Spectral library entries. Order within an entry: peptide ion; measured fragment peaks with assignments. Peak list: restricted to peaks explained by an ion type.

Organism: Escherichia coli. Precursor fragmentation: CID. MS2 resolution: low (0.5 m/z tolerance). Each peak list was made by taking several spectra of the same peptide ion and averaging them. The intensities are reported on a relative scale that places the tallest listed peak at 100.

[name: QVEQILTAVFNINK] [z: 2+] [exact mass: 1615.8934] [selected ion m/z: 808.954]
# Peak m/z | Int. | assignment
635.40 | 100 | y5
1019.50 | 88 | y9
906.50 | 83 | y8
734.40 | 74 | y6
488.30 | 56 | y4
1020.50 | 46 | y9 isotope
581.30 | 44 | b5-NH3
982.40 | 37 | b9
907.50 | 36 | y8 isotope
636.40 | 35 | y5 isotope
800.00 | 27 | precursor-H2O(2+)
735.50 | 27 | y6 isotope
964.40 | 26 | b9-H2O
580.30 | 25 | b5-H2O
694.30 | 24 | b6-NH3
1389.70 | 22 | y12
1129.50 | 22 | b10
711.40 | 21 | b6
883.30 | 21 | b8
1132.50 | 20 | y10
693.50 | 19 | b6-H2O
983.50 | 19 | b9 isotope
865.40 | 19 | b8-H2O
598.40 | 18 | b5
1339.70 | 17 | b12-NH3
468.30 | 16 | b4-NH3
489.30 | 15 | y4 isotope
1356.60 | 15 | b12
1112.50 | 14 | b10-NH3
582.40 | 14 | b5-NH3 isotope
261.20 | 14 | y2
1390.70 | 13 | y12 isotope
1133.60 | 13 | y10 isotope
1111.50 | 13 | b10-H2O
374.20 | 13 | y3
467.30 | 13 | b4-H2O
1130.50 | 13 | b10 isotope
1260.70 | 12 | y11
1338.70 | 12 | b12-H2O
717.40 | 11 | y6-NH3
END
Match probability: 99%

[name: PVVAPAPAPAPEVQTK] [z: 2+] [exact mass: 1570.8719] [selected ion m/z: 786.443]
# Peak m/z | Int. | assignment
1205.40 | 100 | y12
1206.50 | 51 | y12 isotope
1037.40 | 47 | y10
639.00 | 29 | y13(2+)
603.40 | 23 | y12(2+)
1038.40 | 20 | y10 isotope
535.20 | 18 | b6
367.10 | 18 | b4
869.50 | 18 | y8
1276.40 | 11 | y13
339.10 | 10 | a4
701.30 | 9 | y6
703.30 | 9 | b8
296.20 | 9 | b3
519.40 | 9 | y10(2+)
475.20 | 9 | y4
870.40 | 7 | y8 isotope
688.40 | 7 | y14(2+)
1277.40 | 7 | y13 isotope
871.40 | 6 | b10
604.10 | 5 | y5
1108.50 | 4 | y11
507.20 | 4 | a6
536.30 | 4 | b6 isotope
464.20 | 4 | b5
704.40 | 3 | b8 isotope
368.10 | 3 | b4 isotope
1187.50 | 3 | y12-H2O
872.40 | 2 | b10 isotope
268.10 | 2 | a3
435.30 | 2 | y8(2+)
1109.50 | 2 | y11 isotope
1188.40 | 2 | y12-H2O isotope
END
Match probability: 99%

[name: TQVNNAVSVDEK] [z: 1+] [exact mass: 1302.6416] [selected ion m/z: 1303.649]
# Peak m/z | Int. | assignment
1286.60 | 100 | precursor-NH3
796.50 | 80 | b8-H2O
577.30 | 60 | y5
975.60 | 51 | y9
1285.60 | 48 | precursor-H2O
727.20 | 46 | b7
628.40 | 40 | b6
1011.50 | 39 | b10-NH3
676.40 | 38 | y6
895.30 | 37 | b9-H2O
1074.50 | 33 | y10
747.50 | 31 | y7
861.50 | 29 | y8
1157.50 | 26 | b11
610.20 | 13 | b6-H2O
658.20 | 8 | y6-H2O
END
Match probability: 99%

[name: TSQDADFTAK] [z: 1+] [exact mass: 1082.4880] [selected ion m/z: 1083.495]
# Peak m/z | Int. | assignment
1065.40 | 100 | precursor-H2O
652.30 | 70 | y6
466.30 | 57 | y4
919.30 | 29 | b9-H2O
937.30 | 21 | b9
581.30 | 19 | y5
653.30 | 17 | y6 isotope
866.40 | 17 | b8
848.30 | 16 | b8-H2O
920.40 | 13 | b9-H2O isotope
467.30 | 12 | y4 isotope
765.30 | 11 | b7
600.20 | 10 | b6-H2O
618.30 | 10 | b6
582.20 | 8 | y5 isotope
849.30 | 7 | b8-H2O isotope
867.30 | 6 | b8 isotope
485.20 | 6 | b5-H2O
938.40 | 5 | b9 isotope
END
Match probability: 99%